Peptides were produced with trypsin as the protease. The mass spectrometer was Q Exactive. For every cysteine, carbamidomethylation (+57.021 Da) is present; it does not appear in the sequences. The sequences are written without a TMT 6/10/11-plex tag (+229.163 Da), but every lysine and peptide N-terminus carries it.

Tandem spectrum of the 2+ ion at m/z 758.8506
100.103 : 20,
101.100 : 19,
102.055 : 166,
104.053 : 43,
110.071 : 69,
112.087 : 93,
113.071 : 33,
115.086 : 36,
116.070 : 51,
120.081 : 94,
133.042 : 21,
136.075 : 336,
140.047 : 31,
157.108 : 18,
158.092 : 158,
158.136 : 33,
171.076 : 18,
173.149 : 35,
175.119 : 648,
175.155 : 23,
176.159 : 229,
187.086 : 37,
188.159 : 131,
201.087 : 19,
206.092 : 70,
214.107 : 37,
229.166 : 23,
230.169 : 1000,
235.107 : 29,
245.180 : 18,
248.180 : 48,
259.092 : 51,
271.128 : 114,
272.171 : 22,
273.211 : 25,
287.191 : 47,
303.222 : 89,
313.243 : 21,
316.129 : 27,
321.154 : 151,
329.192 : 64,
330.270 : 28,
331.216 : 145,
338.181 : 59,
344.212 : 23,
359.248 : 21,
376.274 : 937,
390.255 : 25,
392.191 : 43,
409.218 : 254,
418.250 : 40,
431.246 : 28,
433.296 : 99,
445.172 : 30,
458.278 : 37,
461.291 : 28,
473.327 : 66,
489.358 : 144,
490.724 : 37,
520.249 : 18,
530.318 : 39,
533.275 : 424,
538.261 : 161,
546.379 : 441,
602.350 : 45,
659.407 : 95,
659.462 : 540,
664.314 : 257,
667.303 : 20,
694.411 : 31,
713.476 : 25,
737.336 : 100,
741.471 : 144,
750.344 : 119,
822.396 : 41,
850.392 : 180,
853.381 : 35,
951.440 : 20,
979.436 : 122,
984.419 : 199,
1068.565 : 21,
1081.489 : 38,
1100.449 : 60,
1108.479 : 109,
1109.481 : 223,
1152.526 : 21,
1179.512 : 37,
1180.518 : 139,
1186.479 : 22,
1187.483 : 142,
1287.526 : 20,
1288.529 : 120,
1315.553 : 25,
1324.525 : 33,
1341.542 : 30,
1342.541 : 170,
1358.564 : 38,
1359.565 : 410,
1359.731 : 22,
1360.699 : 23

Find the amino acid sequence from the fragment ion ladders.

Since the precursor at m/z 758.8506 has charge 2+, its neutral mass is 1515.687 Da.

y series read C-terminus first; origin at water plus a proton (19.018):
y1 175.119: +156.101 = R
y2 338.181: +163.062 = Y
y3 409.218: +71.037 = A
y4 538.261: +129.043 = E
y5 667.303: +129.042 = E
y6 853.381: +186.078 = W
y7 984.419: +131.038 = M
y9 1186.479: +202.060 = a gap (could be A + M, or D + S, in either order)
From the final y ion to the whole peptide (MH+): 330.21 = T with the terminal +229.16

b series, reading in from the N-terminus, initial value a proton (1.007):
b1 331.216: +330.209 = T with the terminal +229.16
b2 418.250: +87.034 = S
b3 533.275: +115.025 = D
b4 664.314: +131.039 = M
b5 850.392: +186.078 = W
b6 979.436: +129.044 = E
b7 1108.479: +129.043 = E
b8 1179.512: +71.033 = A
Gap from the last b ion to MH+ - H2O: 319.17 = a gap (could be R + Y, in either order)

Peptide match TSDMWEEAYR; calc. mass 1515.687 Da.

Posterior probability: 99%
Annotated peaks:
mz,ion
102.055,immonium E
104.053,immonium M
112.087,immonium R-17
136.075,immonium Y
157.108,y1-18
158.092,y1-17
175.119,y1
230.169,whole tag
303.222,a1
321.154,y2-17
331.216,b1
338.181,y2
390.255,a2
392.191,y3-17
409.218,y3
418.250,b2
445.172,internal WEE
520.249,y4-18
533.275,b3
538.261,y4
664.314,b4
667.303,y5
822.396,a5
850.392,b5
853.381,y6
951.440,a6
979.436,b6
984.419,y7
1108.479,b7
1179.512,b8
1186.479,y9